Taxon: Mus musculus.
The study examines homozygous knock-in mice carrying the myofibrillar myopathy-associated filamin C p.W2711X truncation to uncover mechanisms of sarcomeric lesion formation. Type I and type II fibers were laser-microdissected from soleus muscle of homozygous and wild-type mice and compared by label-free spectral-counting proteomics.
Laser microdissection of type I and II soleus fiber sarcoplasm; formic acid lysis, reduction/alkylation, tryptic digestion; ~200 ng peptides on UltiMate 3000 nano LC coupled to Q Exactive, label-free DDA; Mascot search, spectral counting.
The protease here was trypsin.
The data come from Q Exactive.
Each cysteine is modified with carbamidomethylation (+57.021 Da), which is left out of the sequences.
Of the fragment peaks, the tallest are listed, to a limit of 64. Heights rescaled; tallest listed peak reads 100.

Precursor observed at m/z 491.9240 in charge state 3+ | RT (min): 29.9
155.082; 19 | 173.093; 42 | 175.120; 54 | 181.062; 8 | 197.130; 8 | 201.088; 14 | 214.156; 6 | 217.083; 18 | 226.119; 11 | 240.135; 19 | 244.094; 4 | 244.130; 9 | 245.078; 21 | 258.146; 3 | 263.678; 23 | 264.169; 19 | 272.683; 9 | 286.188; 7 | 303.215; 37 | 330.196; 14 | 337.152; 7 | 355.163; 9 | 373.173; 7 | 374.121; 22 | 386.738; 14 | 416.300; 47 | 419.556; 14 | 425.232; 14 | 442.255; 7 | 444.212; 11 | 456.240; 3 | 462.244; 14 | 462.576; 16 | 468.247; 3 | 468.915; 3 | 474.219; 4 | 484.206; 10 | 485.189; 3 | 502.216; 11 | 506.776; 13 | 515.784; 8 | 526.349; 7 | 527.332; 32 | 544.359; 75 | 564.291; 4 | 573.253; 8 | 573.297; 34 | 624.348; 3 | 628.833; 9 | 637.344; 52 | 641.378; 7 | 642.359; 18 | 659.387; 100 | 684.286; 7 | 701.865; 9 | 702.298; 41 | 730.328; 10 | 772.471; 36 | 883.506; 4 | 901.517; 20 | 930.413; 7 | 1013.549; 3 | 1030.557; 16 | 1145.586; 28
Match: EAKDT[+27.9949]LKDAEGLR - 35%
Measured neutral mass: 1472.750 Da
What each peak is:
155.082; 19 = ? | 173.093; 42 = a2 | 175.120; 54 = y1 | 181.062; 8 = ? | 197.130; 8 = ? | 201.088; 14 = b2 | 214.156; 6 = ? | 217.083; 18 = ? | 226.119; 11 = ? | 240.135; 19 = ? | 244.094; 4 = ? | 244.130; 9 = ? | 245.078; 21 = ? | 258.146; 3 = ? | 263.678; 23 = ? | 264.169; 19 = ? | 272.683; 9 = ? | 286.188; 7 = ? | 303.215; 37 = ? | 330.196; 14 = ? | 337.152; 7 = ? | 355.163; 9 = internal-KDT[+27.9949]-H2O | 373.173; 7 = internal-KDT[+27.9949] | 374.121; 22 = ? | 386.738; 14 = ? | 416.300; 47 = ? | 419.556; 14 = ? | 425.232; 14 = y11+++ | 442.255; 7 = y8-H2O++ | 444.212; 11 = b4 | 456.240; 3 = ? | 462.244; 14 = ? | 462.576; 16 = ? | 468.247; 3 = ? | 468.915; 3 = ? | 474.219; 4 = ? | 484.206; 10 = ? | 485.189; 3 = ? | 502.216; 11 = ? | 506.776; 13 = y9-H2O++ | 515.784; 8 = y9++ | 526.349; 7 = ? | 527.332; 32 = ? | 544.359; 75 = ? | 564.291; 4 = y10-H2O++ | 573.253; 8 = b5 | 573.297; 34 = y10++ | 624.348; 3 = ? | 628.833; 9 = y11-NH3++ | 637.344; 52 = y11++ | 641.378; 7 = ? | 642.359; 18 = ? | 659.387; 100 = ? | 684.286; 7 = ? | 701.865; 9 = ? | 702.298; 41 = ? | 730.328; 10 = ? | 772.471; 36 = ? | 883.506; 4 = y8-H2O | 901.517; 20 = y8 | 930.413; 7 = ? | 1013.549; 3 = ? | 1030.557; 16 = y9 | 1145.586; 28 = y10